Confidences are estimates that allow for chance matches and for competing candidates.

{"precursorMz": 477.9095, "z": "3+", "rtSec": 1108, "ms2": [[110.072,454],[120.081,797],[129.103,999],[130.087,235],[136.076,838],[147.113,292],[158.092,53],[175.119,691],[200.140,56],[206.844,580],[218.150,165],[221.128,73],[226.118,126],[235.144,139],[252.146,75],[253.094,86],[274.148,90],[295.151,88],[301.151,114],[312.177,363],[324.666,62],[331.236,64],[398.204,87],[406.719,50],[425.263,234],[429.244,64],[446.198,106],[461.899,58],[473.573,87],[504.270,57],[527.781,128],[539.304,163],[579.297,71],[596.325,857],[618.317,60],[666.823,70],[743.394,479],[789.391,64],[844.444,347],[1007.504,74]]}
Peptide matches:
1. VYDHKDVEDLAK - secure
Calculated mass: 1430.7042 Da; Precursor error: +1.8 ppm; Bond coverage: 6 of 11; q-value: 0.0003; Residues the ladder does not order: Y2-D3, H4-K5, D6-D9
Ion assignments:
110.072 imm(H)
129.103 y1-H2O
130.087 y1-NH3
136.076 imm(Y)
147.113 y1
200.140 y2-H2O
218.150 y2
235.144 a2
331.236 y3
527.781 y9++
666.823 y11++
789.391 y7

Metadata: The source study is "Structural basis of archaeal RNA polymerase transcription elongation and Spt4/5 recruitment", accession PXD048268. The material is from Pyrococcus furiosus. Sample details: material: His-tag affinity eluate from cell lysate; genotype: His-tagged rpoD (RNA polymerase subunit D); treatment: pulldown bait: His-tagged RNA polymerase; time: 12 hours growth; medium: half-strength SME with yeast extract, peptone, pyruvate; setting: 95 °C, anaerobic. The peptides come from proteins digested with trypsin. Note that the instrument was Q Exactive HF.